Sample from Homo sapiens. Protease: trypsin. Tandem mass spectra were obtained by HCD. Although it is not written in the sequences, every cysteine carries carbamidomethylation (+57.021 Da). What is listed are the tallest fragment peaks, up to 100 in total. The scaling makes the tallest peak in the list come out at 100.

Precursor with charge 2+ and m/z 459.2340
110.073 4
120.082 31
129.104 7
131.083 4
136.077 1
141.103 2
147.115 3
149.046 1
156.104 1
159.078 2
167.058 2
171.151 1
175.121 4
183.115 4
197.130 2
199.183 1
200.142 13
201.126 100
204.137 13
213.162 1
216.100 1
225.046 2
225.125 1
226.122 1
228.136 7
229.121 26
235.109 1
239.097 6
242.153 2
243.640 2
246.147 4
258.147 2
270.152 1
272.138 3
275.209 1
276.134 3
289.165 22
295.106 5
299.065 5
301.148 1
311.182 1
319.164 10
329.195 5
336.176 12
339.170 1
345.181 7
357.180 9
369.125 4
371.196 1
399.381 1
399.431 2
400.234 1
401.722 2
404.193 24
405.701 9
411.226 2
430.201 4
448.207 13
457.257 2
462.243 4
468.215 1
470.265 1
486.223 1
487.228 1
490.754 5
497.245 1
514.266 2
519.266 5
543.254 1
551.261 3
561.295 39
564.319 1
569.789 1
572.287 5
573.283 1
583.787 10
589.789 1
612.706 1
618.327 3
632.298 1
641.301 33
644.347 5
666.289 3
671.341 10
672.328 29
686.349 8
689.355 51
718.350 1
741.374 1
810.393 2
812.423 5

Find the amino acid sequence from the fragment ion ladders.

The precursor at m/z 459.2340, charge 2+, has a neutral mass of 916.453 Da.

y series read C-terminus first; origin at water plus a proton (19.018):
y1 147.115: +128.097 = K
y2 204.137: +57.022 = G
y3 319.164: +115.027 = D
y4 448.207: +129.043 = E
y5 561.295: +113.088 = L/I
y6 689.355: +128.060 = Q
Last y -> MH+ (whole peptide): 228.11 = a gap that could be D + L/I, or E + V, or M + P, or N + N

b-ion ladder, read starting at the N-terminus, from a single proton (1.007):
b2 229.121: +228.114 = a gap that could be D + L/I, or E + V
b3 357.180: +128.059 = Q
b4 470.265: +113.085 = L/I

Combined: {228.114}QLEDGK. These steps give only the mass of each gap. Mass does not tell L from I, so L stands for either.

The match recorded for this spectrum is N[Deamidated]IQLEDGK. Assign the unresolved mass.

228.114 = N[Deamidated]I (calculated 228.111)
Peptide mass: 916.450 Da (calculated).

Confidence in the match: 90%
What each peak is:
201.13  a2
689.36  y6
561.30  y5
672.33  y6-NH3
229.12  b2
204.14  y2
448.21  y4
336.18  y6-H2O++
671.34  y6-H2O
319.16  y3
357.18  b3
345.18  y6++
129.10  y1-H2O
430.20  y4-H2O
147.12  y1
242.15  internal IQ
401.72  y7++
339.17  b3-H2O
470.27  b4
371.20  internal QLE
486.22  internal QLED